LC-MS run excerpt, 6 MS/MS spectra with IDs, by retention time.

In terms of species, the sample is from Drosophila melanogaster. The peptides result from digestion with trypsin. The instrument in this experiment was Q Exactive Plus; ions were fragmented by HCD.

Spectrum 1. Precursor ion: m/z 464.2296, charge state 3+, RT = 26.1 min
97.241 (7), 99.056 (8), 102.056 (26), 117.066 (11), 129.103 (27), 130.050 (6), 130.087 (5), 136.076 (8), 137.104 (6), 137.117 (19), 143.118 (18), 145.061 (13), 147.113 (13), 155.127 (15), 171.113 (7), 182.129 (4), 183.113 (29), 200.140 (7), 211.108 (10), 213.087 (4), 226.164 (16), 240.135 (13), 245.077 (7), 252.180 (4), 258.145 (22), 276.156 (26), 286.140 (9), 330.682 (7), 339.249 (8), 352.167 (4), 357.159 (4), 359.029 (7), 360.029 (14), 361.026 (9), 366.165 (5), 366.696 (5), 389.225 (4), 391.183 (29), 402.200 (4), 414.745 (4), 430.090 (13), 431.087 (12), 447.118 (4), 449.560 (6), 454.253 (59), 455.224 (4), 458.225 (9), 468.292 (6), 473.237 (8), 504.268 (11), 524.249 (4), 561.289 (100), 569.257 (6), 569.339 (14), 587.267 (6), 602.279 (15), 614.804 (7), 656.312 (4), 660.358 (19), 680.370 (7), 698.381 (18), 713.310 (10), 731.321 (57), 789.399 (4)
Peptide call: GSEKAEEVGIDEK (0.99)
Chemical formula: C57H95N15O25
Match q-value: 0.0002
Protein: serine--tRNA ligase (SerRS, Q9VQL1)
Position in protein: 255-267
Measured neutral mass: 1389.667 Da
Explained peaks:
97.241 7 ?
99.056 8 ?
102.056 26 immonium E
117.066 11 a2
129.103 27 y1-H2O
130.050 6 ?
130.087 5 y1-NH3
136.076 8 ?
137.104 6 ?
137.117 19 ?
143.118 18 internal-GI-CO
145.061 13 b2
147.113 13 y1
155.127 15 ?
171.113 7 internal-GI
182.129 4 ?
183.113 29 ?
200.140 7 internal-KA
211.108 10 ?
213.087 4 ?
226.164 16 ?
240.135 13 ?
245.077 7 internal-DE
252.180 4 ?
258.145 22 y2-H2O
276.156 26 y2
286.140 9 internal-EVG
330.682 7 y6^2+
339.249 8 ?
352.167 4 ?
357.159 4 b7-H2O^2+
359.029 7 ?
360.029 14 ?
361.026 9 ?
366.165 5 b7^2+
366.696 5 ?
389.225 4 ?
391.183 29 y3
402.200 4 b4
414.745 4 ?
430.090 13 ?
431.087 12 ?
447.118 4 ?
449.560 6 ?
454.253 59 ?
455.224 4 b5-H2O
458.225 9 precursor-H2O^3+
468.292 6 ?
473.237 8 b5
504.268 11 y4
524.249 4 ?
561.289 100 y5
569.257 6 ?
569.339 14 ?
587.267 6 ?
602.279 15 b6
614.804 7 y11-H2O^2+
656.312 4 ?
660.358 19 y6
680.370 7 ?
698.381 18 ?
713.310 10 b7-H2O
731.321 57 b7
789.399 4 y7

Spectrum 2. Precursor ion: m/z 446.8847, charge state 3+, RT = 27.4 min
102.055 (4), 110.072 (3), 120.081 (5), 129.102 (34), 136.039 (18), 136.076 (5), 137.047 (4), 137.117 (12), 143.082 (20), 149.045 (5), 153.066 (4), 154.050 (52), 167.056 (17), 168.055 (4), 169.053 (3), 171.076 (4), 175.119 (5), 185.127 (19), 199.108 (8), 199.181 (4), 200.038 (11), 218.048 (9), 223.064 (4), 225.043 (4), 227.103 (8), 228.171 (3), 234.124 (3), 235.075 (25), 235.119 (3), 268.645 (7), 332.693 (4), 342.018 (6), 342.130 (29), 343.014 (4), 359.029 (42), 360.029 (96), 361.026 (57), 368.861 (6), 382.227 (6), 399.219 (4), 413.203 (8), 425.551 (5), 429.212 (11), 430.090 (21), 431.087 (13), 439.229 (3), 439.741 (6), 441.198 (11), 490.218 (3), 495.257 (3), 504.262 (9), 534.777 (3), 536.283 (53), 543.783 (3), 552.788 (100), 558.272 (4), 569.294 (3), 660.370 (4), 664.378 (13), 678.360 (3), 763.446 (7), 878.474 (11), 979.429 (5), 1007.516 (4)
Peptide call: SM[Oxidation]PEDVKPYTR (0.99)
Chemical formula: C57H91N15O20S
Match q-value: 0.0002
Protein: Phosphoacetylglucosamine mutase (nst, Q9VTZ4)
Position in protein: 268-278
Measured neutral mass: 1337.632 Da
Explained peaks:
102.055 4 immonium E
110.072 3 ?
120.081 5 ?
129.102 34 ?
136.039 18 ?
136.076 5 immonium Y
137.047 4 ?
137.117 12 ?
143.082 20 ?
149.045 5 ?
153.066 4 ?
154.050 52 ?
167.056 17 ?
168.055 4 ?
169.053 3 ?
171.076 4 b2-CH4SO
175.119 5 y1
185.127 19 ?
199.108 8 ?
199.181 4 ?
200.038 11 ?
218.048 9 ?
223.064 4 ?
225.043 4 ?
227.103 8 ?
228.171 3 ?
234.124 3 ?
235.075 25 b2
235.119 3 ?
268.645 7 y4^2+
332.693 4 y5^2+
342.018 6 ?
342.130 29 internal-PED
343.014 4 ?
359.029 42 ?
360.029 96 ?
361.026 57 ?
368.861 6 y9^3+
382.227 6 y6^2+
399.219 4 ?
413.203 8 ?
425.551 5 precursor-CH4SO^3+
429.212 11 ?
430.090 21 ?
431.087 13 ?
439.229 3 y3
439.741 6 y7^2+
441.198 11 internal-PEDV
490.218 3 ?
495.257 3 y8-H2O^2+
504.262 9 y8^2+
534.777 3 ?
536.283 53 y4
543.783 3 y9-H2O^2+
552.788 100 y9^2+
558.272 4 ?
569.294 3 internal-PEDVK
660.370 4 ?
664.378 13 y5
678.360 3 ?
763.446 7 y6
878.474 11 y7
979.429 5 ?
1007.516 4 y8

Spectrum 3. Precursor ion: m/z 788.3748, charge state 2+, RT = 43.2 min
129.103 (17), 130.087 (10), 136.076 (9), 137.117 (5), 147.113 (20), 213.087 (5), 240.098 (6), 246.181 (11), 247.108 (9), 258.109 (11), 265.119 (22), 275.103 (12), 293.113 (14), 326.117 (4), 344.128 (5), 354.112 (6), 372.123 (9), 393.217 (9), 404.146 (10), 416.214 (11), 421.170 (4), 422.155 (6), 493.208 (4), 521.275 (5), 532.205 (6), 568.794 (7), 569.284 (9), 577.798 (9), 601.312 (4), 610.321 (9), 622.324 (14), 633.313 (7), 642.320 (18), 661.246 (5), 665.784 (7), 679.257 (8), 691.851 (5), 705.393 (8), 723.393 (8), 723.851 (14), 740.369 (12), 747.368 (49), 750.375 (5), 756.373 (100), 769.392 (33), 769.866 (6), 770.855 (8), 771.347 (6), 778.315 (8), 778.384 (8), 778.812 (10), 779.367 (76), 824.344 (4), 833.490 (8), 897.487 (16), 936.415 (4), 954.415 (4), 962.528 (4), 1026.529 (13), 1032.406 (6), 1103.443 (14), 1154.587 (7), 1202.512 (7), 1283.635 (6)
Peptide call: EYEQEKFTQM[Oxidation]VK (0.99)
Chemical formula: C69H106N16O24S
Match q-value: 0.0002
Measured neutral mass: 1574.735 Da
Explained peaks:
129.103 17 y1-H2O
130.087 10 y1-NH3
136.076 9 immonium Y
137.117 5 ?
147.113 20 y1
213.087 5 ?
240.098 6 internal-EQ-H2O
246.181 11 y2
247.108 9 ?
258.109 11 internal-EQ
265.119 22 a2
275.103 12 b2-H2O
293.113 14 b2
326.117 4 ?
344.128 5 ?
354.112 6 ?
372.123 9 ?
393.217 9 y3
404.146 10 b3-H2O
416.214 11 ?
421.170 4 internal-YEQ
422.155 6 b3
493.208 4 ?
521.275 5 y4
532.205 6 b4-H2O
568.794 7 y9-H2O^2+
569.284 9 y9-NH3^2+
577.798 9 y9^2+
601.312 4 ?
610.321 9 y10-CH4SO^2+
622.324 14 y5
633.313 7 y10-H2O^2+
642.320 18 y10^2+
661.246 5 b5-H2O
665.784 7 b10^2+
679.257 8 b5
691.851 5 y11-CH4SO^2+
705.393 8 y6-CH4SO
723.393 8 ?
723.851 14 y11^2+
740.369 12 ?
747.368 49 ?
750.375 5 ?
756.373 100 precursor-CH4SO^2+
769.392 33 y6
769.866 6 ?
770.855 8 ?
771.347 6 ?
778.315 8 ?
778.384 8 ?
778.812 10 ?
779.367 76 precursor-H2O^2+
824.344 4 ?
833.490 8 y7-CH4SO
897.487 16 y7
936.415 4 b7-H2O
954.415 4 b7
962.528 4 y8-CH4SO
1026.529 13 y8
1032.406 6 ?
1103.443 14 ?
1154.587 7 y9
1202.512 7 ?
1283.635 6 y10

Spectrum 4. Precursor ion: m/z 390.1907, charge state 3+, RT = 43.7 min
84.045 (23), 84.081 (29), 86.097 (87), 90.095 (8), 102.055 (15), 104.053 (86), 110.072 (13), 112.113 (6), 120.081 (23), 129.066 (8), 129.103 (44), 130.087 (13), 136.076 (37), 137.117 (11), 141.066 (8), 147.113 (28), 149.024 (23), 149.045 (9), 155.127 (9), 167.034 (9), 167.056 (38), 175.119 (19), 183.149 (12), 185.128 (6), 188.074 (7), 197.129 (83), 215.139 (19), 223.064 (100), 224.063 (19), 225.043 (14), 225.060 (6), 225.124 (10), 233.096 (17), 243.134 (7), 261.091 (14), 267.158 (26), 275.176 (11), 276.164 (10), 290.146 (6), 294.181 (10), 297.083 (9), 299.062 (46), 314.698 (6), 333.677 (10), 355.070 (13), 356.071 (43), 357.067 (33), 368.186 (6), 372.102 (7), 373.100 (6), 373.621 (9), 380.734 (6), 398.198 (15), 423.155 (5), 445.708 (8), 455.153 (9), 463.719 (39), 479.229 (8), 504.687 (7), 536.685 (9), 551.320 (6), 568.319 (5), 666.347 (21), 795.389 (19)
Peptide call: ELMEDEKFK (0.99)
Chemical formula: C51H81N11O18S
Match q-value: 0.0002
Protein: Luciferin 4-monooxygenase (Dmel\CG6178, Q9VCC6)
Position in protein: 169-177
Measured neutral mass: 1167.550 Da
Explained peaks:
84.045 23 immonium E-H2O
84.081 29 immonium K-NH3
86.097 87 immonium L/I
90.095 8 ?
102.055 15 a1
104.053 86 immonium M
110.072 13 ?
112.113 6 ?
120.081 23 immonium F
129.066 8 ?
129.103 44 y1-H2O
130.087 13 y1-NH3
136.076 37 ?
137.117 11 ?
141.066 8 ?
147.113 28 y1
149.024 23 ?
149.045 9 ?
155.127 9 ?
167.034 9 ?
167.056 38 ?
175.119 19 ?
183.149 12 ?
185.128 6 ?
188.074 7 ?
197.129 83 ?
215.139 19 a2
223.064 100 ?
224.063 19 ?
225.043 14 ?
225.060 6 ?
225.124 10 b2-H2O
233.096 17 ?
243.134 7 b2
261.091 14 ?
267.158 26 y4-H2O^2+
275.176 11 ?
276.164 10 y4^2+
290.146 6 ?
294.181 10 y2
297.083 9 ?
299.062 46 ?
314.698 6 ?
333.677 10 y5^2+
355.070 13 ?
356.071 43 ?
357.067 33 ?
368.186 6 ?
372.102 7 ?
373.100 6 ?
373.621 9 ?
380.734 6 ?
398.198 15 y6^2+
423.155 5 ?
445.708 8 ?
455.153 9 ?
463.719 39 y7^2+
479.229 8 ?
504.687 7 ?
536.685 9 ?
551.320 6 y4
568.319 5 ?
666.347 21 y5
795.389 19 y6

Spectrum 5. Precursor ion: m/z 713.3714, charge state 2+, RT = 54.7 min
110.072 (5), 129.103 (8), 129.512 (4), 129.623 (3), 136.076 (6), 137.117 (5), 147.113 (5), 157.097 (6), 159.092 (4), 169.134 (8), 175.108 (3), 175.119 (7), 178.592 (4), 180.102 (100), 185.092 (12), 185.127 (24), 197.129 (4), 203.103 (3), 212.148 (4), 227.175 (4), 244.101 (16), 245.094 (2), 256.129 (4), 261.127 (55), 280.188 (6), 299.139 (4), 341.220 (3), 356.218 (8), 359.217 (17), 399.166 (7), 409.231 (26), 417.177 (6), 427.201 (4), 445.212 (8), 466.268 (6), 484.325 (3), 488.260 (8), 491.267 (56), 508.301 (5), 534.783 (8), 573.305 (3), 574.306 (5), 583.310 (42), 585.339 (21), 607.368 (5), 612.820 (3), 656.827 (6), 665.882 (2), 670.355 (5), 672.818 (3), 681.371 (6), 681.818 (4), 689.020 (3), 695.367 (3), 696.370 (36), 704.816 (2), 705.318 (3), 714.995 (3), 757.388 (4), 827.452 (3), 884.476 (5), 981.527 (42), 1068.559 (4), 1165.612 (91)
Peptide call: IM[Oxidation]PSPGGYVVPHR (0.99)
Chemical formula: C64H100N18O17S
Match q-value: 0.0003
Measured neutral mass: 1424.728 Da
Explained peaks:
110.072 5 immonium H
129.103 8 ?
129.512 4 ?
129.623 3 ?
136.076 6 immonium Y
137.117 5 ?
147.113 5 ?
157.097 6 internal-PS-CO
159.092 4 ?
169.134 8 ?
175.108 3 ?
175.119 7 y1
178.592 4 ?
180.102 100 ?
185.092 12 internal-PS
185.127 24 ?
197.129 4 b2-CH4SO
203.103 3 ?
212.148 4 ?
227.175 4 ?
244.101 16 ?
245.094 2 internal-M[Oxidation]P
256.129 4 ?
261.127 55 b2
280.188 6 ?
299.139 4 ?
341.220 3 ?
356.218 8 ?
359.217 17 ?
399.166 7 ?
409.231 26 y3
417.177 6 ?
427.201 4 b4-H2O
445.212 8 b4
466.268 6 ?
484.325 3 ?
488.260 8 ?
491.267 56 y9^2+
508.301 5 y4
534.783 8 y10^2+
573.305 3 internal-PGGYVV
574.306 5 y11-H2O^2+
583.310 42 y11^2+
585.339 21 ?
607.368 5 y5
612.820 3 ?
656.827 6 y12^2+
665.882 2 ?
670.355 5 ?
672.818 3 ?
681.371 6 precursor-CH4SO^2+
681.818 4 ?
689.020 3 ?
695.367 3 ?
696.370 36 ?
704.816 2 ?
705.318 3 ?
714.995 3 ?
757.388 4 ?
827.452 3 y7
884.476 5 y8
981.527 42 y9
1068.559 4 y10
1165.612 91 y11

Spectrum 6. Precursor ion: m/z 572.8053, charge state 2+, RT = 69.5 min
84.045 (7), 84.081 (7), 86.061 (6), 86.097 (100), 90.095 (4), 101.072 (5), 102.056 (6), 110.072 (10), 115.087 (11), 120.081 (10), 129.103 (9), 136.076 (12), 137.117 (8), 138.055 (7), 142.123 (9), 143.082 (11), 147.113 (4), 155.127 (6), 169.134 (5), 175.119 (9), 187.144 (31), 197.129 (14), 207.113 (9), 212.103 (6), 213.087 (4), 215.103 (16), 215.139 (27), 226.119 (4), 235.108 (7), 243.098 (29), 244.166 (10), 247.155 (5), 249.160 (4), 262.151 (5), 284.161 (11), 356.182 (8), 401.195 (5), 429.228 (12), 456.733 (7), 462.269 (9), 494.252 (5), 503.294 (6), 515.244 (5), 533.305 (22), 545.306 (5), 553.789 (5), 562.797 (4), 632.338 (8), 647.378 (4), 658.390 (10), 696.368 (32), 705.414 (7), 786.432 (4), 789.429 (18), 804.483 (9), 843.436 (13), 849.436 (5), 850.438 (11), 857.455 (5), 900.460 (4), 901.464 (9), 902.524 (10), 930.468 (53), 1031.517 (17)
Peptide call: ITSFYATVSR (0.99)
Chemical formula: C52H81N13O16
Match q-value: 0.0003
Protein: Actin-histidine N-methyltransferase (Setd3, Q9W3U1)
Position in protein: 334-343
Measured neutral mass: 1143.596 Da
Explained peaks:
84.045 7 ?
84.081 7 ?
86.061 6 ?
86.097 100 immonium L/I
90.095 4 ?
101.072 5 ?
102.056 6 ?
110.072 10 ?
115.087 11 ?
120.081 10 immonium F
129.103 9 ?
136.076 12 immonium Y
137.117 8 ?
138.055 7 ?
142.123 9 ?
143.082 11 ?
147.113 4 ?
155.127 6 ?
169.134 5 ?
175.119 9 y1
187.144 31 a2
197.129 14 b2-H2O
207.113 9 internal-SF-CO
212.103 6 ?
213.087 4 ?
215.103 16 ?
215.139 27 b2
226.119 4 ?
235.108 7 internal-SF
243.098 29 ?
244.166 10 ?
247.155 5 ?
249.160 4 ?
262.151 5 y2
284.161 11 b3-H2O
356.182 8 ?
401.195 5 ?
429.228 12 ?
456.733 7 y8-H2O^2+
462.269 9 y4
494.252 5 ?
503.294 6 ?
515.244 5 ?
533.305 22 y5
545.306 5 ?
553.789 5 ?
562.797 4 ?
632.338 8 ?
647.378 4 ?
658.390 10 ?
696.368 32 y6
705.414 7 ?
786.432 4 ?
789.429 18 ?
804.483 9 ?
843.436 13 y7
849.436 5 ?
850.438 11 ?
857.455 5 ?
900.460 4 ?
901.464 9 ?
902.524 10 ?
930.468 53 y8
1031.517 17 y9